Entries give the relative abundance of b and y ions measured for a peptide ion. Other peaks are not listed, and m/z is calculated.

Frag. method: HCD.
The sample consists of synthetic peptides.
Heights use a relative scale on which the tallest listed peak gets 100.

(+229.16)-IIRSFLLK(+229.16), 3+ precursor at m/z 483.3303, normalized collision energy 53
343.254=100 [b1]
376.276=61 [y1]
489.360=42 [y2]
456.338=28 [b2]
306.723=19 [b3 2+]
602.444=9 [y3]
350.239=7 [b4 2+]
423.774=5 [b5 2+]
480.316=3 [b6 2+]
749.512=3 [y4]
836.544=3 [y5]
846.540=3 [b5]
612.439=2 [b3]

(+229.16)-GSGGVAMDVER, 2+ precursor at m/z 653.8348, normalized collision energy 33
403.230=100 [y3]
904.440=94 [b8]
175.119=63 [y1]
658.372=32 [b6]
587.335=26 [b5]
1132.551=23 [b10]
789.413=14 [b7]
1003.508=12 [b9]
488.267=9 [b4]
374.224=8 [b2]
933.446=6 [y9]
287.192=5 [b1]
304.162=4 [y2]
431.245=4 [b3]
720.334=4 [y6]
1020.478=4 [y10]
518.257=3 [y4]
649.297=2 [y5]

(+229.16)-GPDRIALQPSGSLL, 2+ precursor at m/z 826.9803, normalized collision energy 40
540.822=100 [b8 2+]
1080.636=69 [b8]
661.375=60 [b11 2+]
499.271=58 [b3]
704.891=55 [b12 2+]
952.578=39 [b7]
632.864=36 [b10 2+]
573.324=29 [y6]
1154.689=28 [y11]
287.192=23 [b1]
476.793=22 [b7 2+]
589.348=20 [b9 2+]
839.494=19 [b6]
245.186=17 [y2]
655.372=13 [b4]
761.433=13 [b13 2+]
768.457=7 [b5]
132.102=6 [y1]
384.244=6 [b2]
1321.743=6 [b11]
1366.769=6 [y13]
1408.775=6 [b12]
1264.721=4 [b10]

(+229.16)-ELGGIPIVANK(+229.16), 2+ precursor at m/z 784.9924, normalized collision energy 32
870.561=100 [y6]
699.424=74 [b5]
586.340=45 [b4]
359.213=27 [b1]
561.356=24 [y3]
660.424=17 [y4]
472.297=16 [b2]
490.319=16 [y2]
1097.688=14 [y9]
376.276=13 [y1]
909.561=12 [b7]
1210.772=11 [y10]
1008.629=10 [b8]
529.318=9 [b3]
1079.666=6 [b9]
1040.667=5 [y8]
1193.709=5 [b10]
983.645=4 [y7]
773.508=3 [y5]
796.477=3 [b6]
435.784=2 [y6 2+]

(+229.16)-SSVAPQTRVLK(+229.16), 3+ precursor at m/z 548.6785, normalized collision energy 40
574.340=100 [b4]
376.276=48 [y1]
503.303=43 [b3]
489.360=39 [y2]
588.428=32 [y3]
404.234=22 [b2]
528.804=19 [b8 2+]
664.417=19 [y10 2+]
535.848=14 [y7 2+]
571.366=14 [y8 2+]
317.202=12 [b1]
799.451=10 [b6]
620.901=9 [y9 2+]
634.880=8 [b10 2+]
1070.688=6 [y7]
423.292=5 [y5 2+]
900.499=4 [b7]
578.338=3 [b9 2+]
372.768=2 [y4 2+]

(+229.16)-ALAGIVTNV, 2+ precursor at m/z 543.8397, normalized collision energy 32
655.434=100 [b5]
542.350=47 [b4]
754.502=39 [b6]
232.129=16 [y2]
855.550=12 [b7]
333.177=9 [y3]
414.291=5 [b2]
301.207=3 [b1]
118.086=2 [y1]
969.593=2 [b8]

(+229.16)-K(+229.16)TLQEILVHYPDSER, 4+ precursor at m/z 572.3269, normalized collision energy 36
642.918=100 [b7 2+]
603.273=78 [y5]
586.376=73 [b6 2+]
529.834=59 [b5 2+]
692.452=49 [b8 2+]
766.337=27 [y6]
391.194=23 [y3]
903.396=14 [y7]
175.119=10 [y1]
465.313=9 [b4 2+]
507.657=9 [b9 3+]
302.140=8 [y5 2+]
452.201=7 [y7 2+]
506.221=6 [y4]
401.284=4 [b3 2+]
1002.464=4 [y8]
1284.829=3 [b7]
383.672=2 [y6 2+]
760.982=2 [b9 2+]
1058.661=2 [b5]
1115.548=2 [y9]
1171.745=2 [b6]
1383.898=2 [b8]
344.742=1 [b2 2+]
562.011=1 [b10 3+]
632.705=1 [b12 3+]

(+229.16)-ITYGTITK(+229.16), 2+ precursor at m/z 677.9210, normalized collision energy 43
343.254=100 [b1]
477.323=59 [y2]
376.276=58 [y1]
444.302=49 [b2]
765.434=29 [b5]
748.477=24 [y5]
664.387=23 [b4]
590.407=17 [y3]
607.365=15 [b3]
1012.588=15 [y7]
911.540=13 [y6]
691.455=10 [y4]
878.518=8 [b6]
979.566=4 [b7]

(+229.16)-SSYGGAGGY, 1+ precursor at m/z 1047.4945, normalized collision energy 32
681.341=100 [b5]
752.378=83 [b6]
404.234=76 [b2]
567.298=75 [b3]
624.319=66 [b4]
809.399=61 [b7]
317.202=48 [b1]
866.421=45 [b8]
481.204=6 [y6]
296.124=5 [y3]
644.267=5 [y7]
731.299=4 [y8]
182.081=3 [y1]
239.103=3 [y2]
424.183=3 [y5]
367.161=2 [y4]